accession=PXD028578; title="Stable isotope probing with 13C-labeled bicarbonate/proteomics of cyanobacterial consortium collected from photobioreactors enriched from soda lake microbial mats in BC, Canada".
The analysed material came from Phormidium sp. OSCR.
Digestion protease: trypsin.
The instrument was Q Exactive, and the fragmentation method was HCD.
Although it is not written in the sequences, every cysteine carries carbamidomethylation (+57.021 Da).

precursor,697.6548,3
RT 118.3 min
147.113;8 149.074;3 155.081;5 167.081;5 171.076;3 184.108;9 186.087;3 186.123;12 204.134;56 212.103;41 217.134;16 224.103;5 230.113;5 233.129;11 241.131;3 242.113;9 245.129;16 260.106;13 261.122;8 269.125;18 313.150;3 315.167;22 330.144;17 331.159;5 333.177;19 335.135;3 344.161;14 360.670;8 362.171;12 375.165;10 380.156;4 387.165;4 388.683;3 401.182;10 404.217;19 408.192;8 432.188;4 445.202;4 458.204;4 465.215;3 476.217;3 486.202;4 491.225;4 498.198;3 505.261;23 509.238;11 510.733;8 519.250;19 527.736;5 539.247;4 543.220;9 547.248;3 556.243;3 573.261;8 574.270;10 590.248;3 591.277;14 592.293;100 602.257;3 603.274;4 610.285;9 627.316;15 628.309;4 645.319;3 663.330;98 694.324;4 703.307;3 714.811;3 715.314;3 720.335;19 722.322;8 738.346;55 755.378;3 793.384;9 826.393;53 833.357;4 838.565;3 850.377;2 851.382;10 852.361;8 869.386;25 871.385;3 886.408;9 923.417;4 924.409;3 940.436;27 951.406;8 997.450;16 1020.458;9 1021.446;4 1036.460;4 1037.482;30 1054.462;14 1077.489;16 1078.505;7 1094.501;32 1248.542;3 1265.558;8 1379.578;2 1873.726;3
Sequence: FPYTTQMQGPNYASTAEGK
Match confidence: 0.98
Calculated mass: 2089.9415 Da
Error: +0.5 ppm
Matched intensity: 81%
Order taken from the database: F1-P2
Ion assignments: 147.113 y1, 155.081 int GP, 184.108 int PN-CO, 186.087 int QG, 186.123 y2-H2O, 204.134 y2, 212.103 int PN, 217.134 a2, 230.113 int TQ, 233.129 int PY-CO, 245.129 b2, 260.106 int QM, 261.122 int PY, 269.125 int GPN, 313.150 int TTQ-H2O, 315.167 y3-H2O, 331.159 int TTQ, 333.177 y3, 344.161 int PYT-H2O, 362.171 int PYT, 375.165 int PNY, 404.217 y4, 408.192 b3, 432.188 int GPNY, 491.225 b4-H2O, 505.261 y5, 509.238 b4, 510.733 y10-NH3++, 519.250 y10++, 539.247 y11-NH3++, 591.277 int PYTTQ, 592.293 y6, 603.274 y12-NH3++, 610.285 b5, 645.319 y7-H2O, 663.330 y7, 720.335 b6-H2O, 722.322 int PYTTQM, 738.346 b6, 826.393 y8, 851.382 b7-H2O, 852.361 b7-NH3, 869.386 b7, 923.417 y9-NH3, 940.436 y9, 997.450 b8, 1020.458 y10-NH3, 1036.460 b9-H2O, 1037.482 y10, 1054.462 b9, 1077.489 y11-NH3, 1094.501 y11, 1248.542 b11-NH3, 1265.558 b11